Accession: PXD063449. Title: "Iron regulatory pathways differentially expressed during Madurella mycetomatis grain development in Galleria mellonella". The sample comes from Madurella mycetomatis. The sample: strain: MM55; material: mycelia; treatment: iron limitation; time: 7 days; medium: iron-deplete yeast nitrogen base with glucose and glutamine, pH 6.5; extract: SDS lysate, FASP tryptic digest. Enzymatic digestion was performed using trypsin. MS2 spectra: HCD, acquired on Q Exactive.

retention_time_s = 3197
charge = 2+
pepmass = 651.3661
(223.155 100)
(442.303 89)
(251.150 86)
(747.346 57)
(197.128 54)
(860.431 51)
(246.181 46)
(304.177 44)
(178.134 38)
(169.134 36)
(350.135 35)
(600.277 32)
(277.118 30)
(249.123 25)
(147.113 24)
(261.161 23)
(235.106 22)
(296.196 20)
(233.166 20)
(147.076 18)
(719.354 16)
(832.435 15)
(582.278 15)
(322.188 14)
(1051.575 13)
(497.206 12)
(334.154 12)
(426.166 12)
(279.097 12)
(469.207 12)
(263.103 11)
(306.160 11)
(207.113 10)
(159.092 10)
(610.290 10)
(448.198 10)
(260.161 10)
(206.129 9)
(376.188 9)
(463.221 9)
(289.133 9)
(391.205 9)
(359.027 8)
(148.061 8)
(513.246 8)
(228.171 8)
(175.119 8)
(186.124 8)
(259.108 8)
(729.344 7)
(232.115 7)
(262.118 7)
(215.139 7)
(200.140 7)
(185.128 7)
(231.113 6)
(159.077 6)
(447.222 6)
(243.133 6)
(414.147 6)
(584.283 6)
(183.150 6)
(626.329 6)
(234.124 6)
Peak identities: 147.113 -> y1, 246.181 -> y2, 442.303 -> y4, 1051.575 -> y9, 251.150 -> b2, 322.188 -> b3, 600.277 -> b5, 747.346 -> b6, 860.431 -> b7, 228.171 -> y2-H2O, 304.177 -> b3-H2O, 223.155 -> a2, 719.354 -> a6, 832.435 -> a7, 169.134 -> int. PV-CO, 185.128 -> int. LA, 197.128 -> int. PV, 207.113 -> int. AY-CO, 233.166 -> int. FL-CO, 235.106 -> int. AY, 261.161 -> int. FL, 263.103 -> int. DF, 279.097 -> int. YD, 296.196 -> int. PVV, 350.135 -> int. AYD, 376.188 -> int. DFL, 426.166 -> int. YDF, 463.221 -> int. LAYD, 497.206 -> int. AYDF
Peptide call: HLAYDFLPVVK - 99%
Mods: none; Formula: C64H96N14O15; Error: -0.2 ppm; Matched intensity: 71%; Protein: Aminotransferase YodT (MMYC01_200099, A0A150ASM3); Position in protein: 30-40; Species: Madurella mycetomatis; Residues whose order the peaks leave open: H1-L2, Y4-D5, P8-V9